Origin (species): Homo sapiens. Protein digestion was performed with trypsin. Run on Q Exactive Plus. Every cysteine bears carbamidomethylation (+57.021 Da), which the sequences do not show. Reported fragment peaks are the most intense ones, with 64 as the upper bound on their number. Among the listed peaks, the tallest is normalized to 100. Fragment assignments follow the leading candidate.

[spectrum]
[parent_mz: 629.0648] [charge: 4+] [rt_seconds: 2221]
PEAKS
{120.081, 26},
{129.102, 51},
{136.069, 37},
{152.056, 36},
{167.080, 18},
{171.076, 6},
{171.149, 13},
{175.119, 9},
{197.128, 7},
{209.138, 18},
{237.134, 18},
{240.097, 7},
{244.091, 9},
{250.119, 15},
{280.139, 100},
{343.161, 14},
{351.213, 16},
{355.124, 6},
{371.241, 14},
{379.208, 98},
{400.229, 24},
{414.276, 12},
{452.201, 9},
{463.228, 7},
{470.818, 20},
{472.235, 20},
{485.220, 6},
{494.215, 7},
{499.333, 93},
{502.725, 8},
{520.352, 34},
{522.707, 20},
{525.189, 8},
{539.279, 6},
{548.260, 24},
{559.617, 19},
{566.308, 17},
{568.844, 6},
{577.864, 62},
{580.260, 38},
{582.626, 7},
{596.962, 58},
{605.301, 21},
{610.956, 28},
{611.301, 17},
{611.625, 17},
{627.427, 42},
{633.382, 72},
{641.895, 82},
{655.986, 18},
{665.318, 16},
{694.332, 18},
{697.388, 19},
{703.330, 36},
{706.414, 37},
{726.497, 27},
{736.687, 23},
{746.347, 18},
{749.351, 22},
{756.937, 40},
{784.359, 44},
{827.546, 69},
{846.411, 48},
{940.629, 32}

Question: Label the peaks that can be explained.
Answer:
y1-H2O	129.102
internal-VP	197.128
internal-HV-CO	209.138
internal-HV	237.134
internal-EN	244.091
b3	280.139
internal-QDV	343.161
a4	351.213
b4	379.208
y7(2+)	414.276
b9-H3PO4(2+)	452.201
internal-HVPE	463.228
y8(2+)	470.818
y4	499.333
b10-H3PO4(2+)	502.725
y9(2+)	520.352
y10(2+)	577.864
b6	605.301
y21(4+)	611.301
y5	627.427
y11-NH3(2+)	633.382
y11(2+)	641.895
y12(2+)	706.414
y6	726.497
y13(2+)	756.937
y7	827.546
y8	940.629

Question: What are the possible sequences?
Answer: AAHVPENS[Phospho]DTEQDVLTVKPVRK
How sure: confident